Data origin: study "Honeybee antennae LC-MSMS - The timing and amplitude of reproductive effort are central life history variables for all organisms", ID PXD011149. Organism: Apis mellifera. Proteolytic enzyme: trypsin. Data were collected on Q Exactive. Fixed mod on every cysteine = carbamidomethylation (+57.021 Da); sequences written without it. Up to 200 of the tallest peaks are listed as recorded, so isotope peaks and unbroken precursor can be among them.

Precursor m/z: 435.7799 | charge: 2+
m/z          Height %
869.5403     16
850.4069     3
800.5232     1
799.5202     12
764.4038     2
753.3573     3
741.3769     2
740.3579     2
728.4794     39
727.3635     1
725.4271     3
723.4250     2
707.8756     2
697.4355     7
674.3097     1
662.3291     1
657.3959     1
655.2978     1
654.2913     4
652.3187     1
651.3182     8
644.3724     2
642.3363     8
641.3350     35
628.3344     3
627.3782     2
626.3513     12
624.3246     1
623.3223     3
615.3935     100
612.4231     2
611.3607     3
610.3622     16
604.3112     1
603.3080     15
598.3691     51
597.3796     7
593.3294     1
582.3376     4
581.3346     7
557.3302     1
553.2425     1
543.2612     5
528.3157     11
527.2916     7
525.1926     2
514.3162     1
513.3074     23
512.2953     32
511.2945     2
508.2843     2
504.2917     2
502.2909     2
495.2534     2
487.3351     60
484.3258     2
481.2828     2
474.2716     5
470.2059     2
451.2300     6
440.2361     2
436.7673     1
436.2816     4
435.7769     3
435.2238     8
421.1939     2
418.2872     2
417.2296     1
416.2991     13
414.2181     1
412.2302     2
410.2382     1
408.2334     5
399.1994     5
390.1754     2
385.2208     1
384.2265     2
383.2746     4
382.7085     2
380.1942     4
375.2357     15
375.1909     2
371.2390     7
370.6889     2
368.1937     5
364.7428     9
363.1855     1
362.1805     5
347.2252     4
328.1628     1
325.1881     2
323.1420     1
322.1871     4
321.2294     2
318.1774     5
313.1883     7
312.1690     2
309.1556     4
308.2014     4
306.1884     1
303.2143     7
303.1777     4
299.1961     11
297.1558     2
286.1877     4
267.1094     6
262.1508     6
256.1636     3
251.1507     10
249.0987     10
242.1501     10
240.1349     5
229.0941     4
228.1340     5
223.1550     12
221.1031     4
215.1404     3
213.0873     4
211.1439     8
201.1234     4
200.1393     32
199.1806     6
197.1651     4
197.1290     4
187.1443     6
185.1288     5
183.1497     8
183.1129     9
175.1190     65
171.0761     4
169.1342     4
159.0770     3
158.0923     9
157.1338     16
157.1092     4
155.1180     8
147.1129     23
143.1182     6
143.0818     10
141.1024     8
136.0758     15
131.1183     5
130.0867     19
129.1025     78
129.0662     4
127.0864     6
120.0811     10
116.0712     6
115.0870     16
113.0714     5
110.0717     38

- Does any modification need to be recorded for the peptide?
  No.

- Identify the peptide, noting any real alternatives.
  AAIQALKR
Reliability: firm, 99%

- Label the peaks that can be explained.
  a2+ 115.09, b2+ 143.08, y1-H2O+ 157.11, y1-NH3+ 158.09, y1+ 175.12, b3+ 256.16, y2-NH3+ 286.19, y2+ 303.21, y5++ 308.20, internal-AIQ 313.19, y6++ 364.74, b4+ 384.23, y3+ 416.30, precursor++ 435.78, y4+ 487.34, y5-NH3+ 598.37, y5+ 615.39, y6+ 728.48, y7+ 799.52, y7+ iso1 800.52

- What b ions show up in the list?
  b2, b3 and b4.

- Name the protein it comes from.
  Charged multivesicular body protein 4b (411857, A0A7M7R8K2), residues 61 to 68.

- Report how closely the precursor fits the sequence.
  Referenced to the computed m/z of 435.7796, the error is +0.6 ppm.